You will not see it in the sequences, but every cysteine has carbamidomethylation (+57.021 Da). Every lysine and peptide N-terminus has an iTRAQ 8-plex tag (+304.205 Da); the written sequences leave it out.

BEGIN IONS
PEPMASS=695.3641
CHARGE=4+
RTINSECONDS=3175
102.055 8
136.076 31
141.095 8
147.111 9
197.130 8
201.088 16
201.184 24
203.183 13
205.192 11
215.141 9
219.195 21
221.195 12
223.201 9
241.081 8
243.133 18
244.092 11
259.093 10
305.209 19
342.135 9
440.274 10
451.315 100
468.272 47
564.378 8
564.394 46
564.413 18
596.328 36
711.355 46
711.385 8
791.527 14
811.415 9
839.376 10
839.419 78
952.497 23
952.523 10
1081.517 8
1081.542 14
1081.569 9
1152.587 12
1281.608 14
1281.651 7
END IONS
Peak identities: 451.315 (y1+), 564.394 (y2+), 791.527 (y4+), 468.272 (b1+), 596.328 (b2+), 711.355 (b3+), 839.419 (b4+), 952.497 (b5+), 1081.542 (b6+), 1152.587 (b7+), 1281.608 (b8+), 440.274 (a1+), 811.415 (a4+), 241.081 (int. EE-H2O), 243.133 (int. LE), 244.092 (int. QD), 259.093 (int. EE), 102.055 (immonium E), 136.076 (immonium Y), 305.209 (intact tag)
Rank 1: YQDQLEAEIEETYANLIK, probability 90%
Precursor mass error: -11.2 ppm
Source protein: GB1/RHD3-type G domain-containing protein (ATL2, A0ABI7XFV2)
Protein positions: 444-461
Precursor neutral mass: 2777.427 Da
Order taken from the database: I9-A14, N15-L16

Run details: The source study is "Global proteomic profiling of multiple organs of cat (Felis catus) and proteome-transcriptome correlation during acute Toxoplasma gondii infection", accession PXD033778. Sample organism: Felis catus. Experimental condition: time: 7 days post-infection. Cleaved with trypsin. Measurements were performed with TripleTOF 5600 as the instrument.